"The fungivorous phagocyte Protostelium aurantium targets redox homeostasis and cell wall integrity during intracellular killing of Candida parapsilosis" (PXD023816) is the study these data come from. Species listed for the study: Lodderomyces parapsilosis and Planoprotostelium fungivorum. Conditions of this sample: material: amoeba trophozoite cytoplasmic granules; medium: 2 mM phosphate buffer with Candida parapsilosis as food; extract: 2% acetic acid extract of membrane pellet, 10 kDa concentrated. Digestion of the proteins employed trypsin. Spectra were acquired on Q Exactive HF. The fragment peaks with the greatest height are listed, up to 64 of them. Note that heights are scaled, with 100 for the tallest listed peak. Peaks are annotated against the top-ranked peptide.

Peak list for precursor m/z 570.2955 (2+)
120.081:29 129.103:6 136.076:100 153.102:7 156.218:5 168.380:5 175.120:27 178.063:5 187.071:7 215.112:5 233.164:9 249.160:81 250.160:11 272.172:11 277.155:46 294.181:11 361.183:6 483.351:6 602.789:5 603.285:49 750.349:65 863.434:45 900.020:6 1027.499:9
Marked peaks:
120.081 → imm(F)
136.076 → imm(Y)
175.120 → y1
187.071 → internal GE
249.160 → a2
277.155 → b2
361.183 → y3
603.285 → y6
750.349 → y7
863.434 → y8
First choice: IYIFGGQGER
How sure: secure, 99%
PTMs: none
Theoretical neutral mass: 1138.5771 Da
Precursor mass error: -0.6 ppm
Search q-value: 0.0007
Protein's organism: Planoprotostelium fungivorum
Precursor neutral mass: 1138.576 Da
Stretches of unproven order: I1-Y2, G5-Q7, G8-E9